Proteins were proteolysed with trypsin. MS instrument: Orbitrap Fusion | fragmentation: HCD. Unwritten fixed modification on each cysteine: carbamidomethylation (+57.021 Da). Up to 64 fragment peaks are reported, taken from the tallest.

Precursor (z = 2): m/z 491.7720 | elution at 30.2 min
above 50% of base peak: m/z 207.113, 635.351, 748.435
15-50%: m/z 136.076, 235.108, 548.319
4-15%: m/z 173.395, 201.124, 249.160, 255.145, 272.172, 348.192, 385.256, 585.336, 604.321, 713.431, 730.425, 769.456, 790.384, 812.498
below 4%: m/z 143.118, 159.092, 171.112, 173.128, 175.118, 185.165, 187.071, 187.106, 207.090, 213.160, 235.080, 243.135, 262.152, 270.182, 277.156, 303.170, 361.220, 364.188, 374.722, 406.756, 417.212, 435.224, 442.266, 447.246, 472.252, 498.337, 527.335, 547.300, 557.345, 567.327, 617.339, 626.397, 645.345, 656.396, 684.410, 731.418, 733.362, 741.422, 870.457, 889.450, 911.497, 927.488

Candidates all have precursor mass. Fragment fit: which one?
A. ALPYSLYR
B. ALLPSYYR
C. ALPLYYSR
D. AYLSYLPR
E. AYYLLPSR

Candidate D: AYLSYLPR.

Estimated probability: 99%
Fragment ions:
Imm-Y	136.08
int. LS-28	173.13
y1	175.12
int. LS	201.12
a2	207.11
b2	235.11
int. YL-28	249.16
y2-17	255.15
y2	272.17
int. YL	277.16
b3	348.19
int. YLS	364.19
y6^2	374.72
y3	385.26
b4-18	417.21
b4	435.22
y7-18^2	447.25
y4	548.32
y5-18	617.34
y5	635.35
y6-18	730.43
y6	748.44
y7	911.50